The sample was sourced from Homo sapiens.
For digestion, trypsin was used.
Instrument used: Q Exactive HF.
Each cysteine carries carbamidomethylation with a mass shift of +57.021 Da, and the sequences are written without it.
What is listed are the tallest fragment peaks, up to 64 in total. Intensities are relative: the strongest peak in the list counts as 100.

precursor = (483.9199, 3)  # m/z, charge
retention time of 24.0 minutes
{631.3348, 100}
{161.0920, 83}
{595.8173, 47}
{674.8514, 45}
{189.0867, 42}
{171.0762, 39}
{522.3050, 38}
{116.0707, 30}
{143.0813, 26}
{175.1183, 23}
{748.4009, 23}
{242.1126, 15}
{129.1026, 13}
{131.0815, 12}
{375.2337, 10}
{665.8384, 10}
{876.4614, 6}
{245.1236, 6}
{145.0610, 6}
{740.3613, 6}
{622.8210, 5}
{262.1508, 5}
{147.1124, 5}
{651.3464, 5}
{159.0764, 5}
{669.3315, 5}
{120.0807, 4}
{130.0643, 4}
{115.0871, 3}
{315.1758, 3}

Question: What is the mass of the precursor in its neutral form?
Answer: 1448.738 Da, where the mass equals 3 times (m/z − 1.00728).

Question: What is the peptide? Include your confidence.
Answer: TSAGTRQPQ(deam)FISR (0.98)

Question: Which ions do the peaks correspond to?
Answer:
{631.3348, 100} [y11++]
{161.0920, 83} [a2]
{595.8173, 47} [y10++]
{674.8514, 45} [y12++]
{189.0867, 42} [b2]
{171.0762, 39} [b2-H2O]
{522.3050, 38} [y4]
{116.0707, 30} [?]
{143.0813, 26} [?]
{175.1183, 23} [y1]
{748.4009, 23} [y6]
{242.1126, 15} [b3-H2O]
{129.1026, 13} [?]
{131.0815, 12} [SA-CO internal]
{375.2337, 10} [y3]
{665.8384, 10} [?]
{876.4614, 6} [y7]
{245.1236, 6} [y2-NH3]
{145.0610, 6} [?]
{740.3613, 6} [?]
{622.8210, 5} [y11-NH3++]
{262.1508, 5} [y2]
{147.1124, 5} [?]
{651.3464, 5} [y5]
{159.0764, 5} [SA internal]
{669.3315, 5} [?]
{120.0807, 4} [imm. F]
{130.0643, 4} [?]
{115.0871, 3} [?]
{315.1758, 3} [GTR internal]

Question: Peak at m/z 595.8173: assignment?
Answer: m/z 595.8173: y10++, the last 10 residues (GTRQPQFISR), charge 2+.